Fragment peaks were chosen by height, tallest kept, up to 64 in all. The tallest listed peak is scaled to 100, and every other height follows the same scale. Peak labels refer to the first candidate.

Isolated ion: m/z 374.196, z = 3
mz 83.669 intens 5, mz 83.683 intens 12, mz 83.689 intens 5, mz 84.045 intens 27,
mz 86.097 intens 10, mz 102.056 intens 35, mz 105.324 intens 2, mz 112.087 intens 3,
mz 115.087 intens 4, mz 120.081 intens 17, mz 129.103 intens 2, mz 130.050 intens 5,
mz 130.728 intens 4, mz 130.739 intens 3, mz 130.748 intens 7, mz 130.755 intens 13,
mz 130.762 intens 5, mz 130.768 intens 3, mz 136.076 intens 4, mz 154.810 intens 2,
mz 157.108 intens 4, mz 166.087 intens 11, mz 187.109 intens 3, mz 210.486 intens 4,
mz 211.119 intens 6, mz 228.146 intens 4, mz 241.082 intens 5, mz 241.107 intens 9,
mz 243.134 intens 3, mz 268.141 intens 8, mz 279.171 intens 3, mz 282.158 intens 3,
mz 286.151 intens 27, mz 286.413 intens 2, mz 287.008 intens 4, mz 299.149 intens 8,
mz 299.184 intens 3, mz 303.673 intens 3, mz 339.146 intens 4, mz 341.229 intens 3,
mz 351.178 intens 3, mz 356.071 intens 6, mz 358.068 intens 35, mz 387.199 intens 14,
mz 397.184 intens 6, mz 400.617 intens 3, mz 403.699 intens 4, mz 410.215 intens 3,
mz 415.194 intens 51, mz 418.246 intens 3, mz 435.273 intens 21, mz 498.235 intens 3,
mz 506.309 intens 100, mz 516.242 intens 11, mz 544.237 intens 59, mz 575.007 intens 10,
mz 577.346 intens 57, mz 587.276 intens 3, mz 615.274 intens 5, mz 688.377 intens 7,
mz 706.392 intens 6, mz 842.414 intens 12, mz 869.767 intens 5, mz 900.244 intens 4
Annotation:
- y1 +F, 166.087
- y2 +L, 279.171
- y3 +R, 435.273
- y4 +A, 506.309
- y5 +A, 577.346
- y6 +E, 706.392
- b2 +RE, 286.151
- b3 +E, 415.194
- b4 +E, 544.237
- b5 +A, 615.274
- b7 +AR, 842.414
- y3-NH3, 418.246
- y6-H2O, 688.377
- b2-H2O, 268.141
- b3-H2O, 397.184
- a3, 387.199
- a4, 516.242
- a5, 587.276
- int(AR), 228.146
- int(AAR), 299.184
- int(ARL), 341.229
- immonium E-H2O, 84.045
- immonium L/I, 86.097
- immonium E, 102.056
- immonium R-NH3, 112.087
- immonium F, 120.081
Possible peptides:
- REEEAARLF, probability 99%
Mods: none
Molecular formula: C48H77N15O16
Matched intensity: 70%
Observed mass: 1119.566 Da
Order not shown by the fragments: R1-E2

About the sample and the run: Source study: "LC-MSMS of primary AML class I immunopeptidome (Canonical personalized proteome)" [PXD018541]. Taxon: Homo sapiens. These peptides were analyzed without prior protease digestion. Spectra were acquired on Q Exactive HF.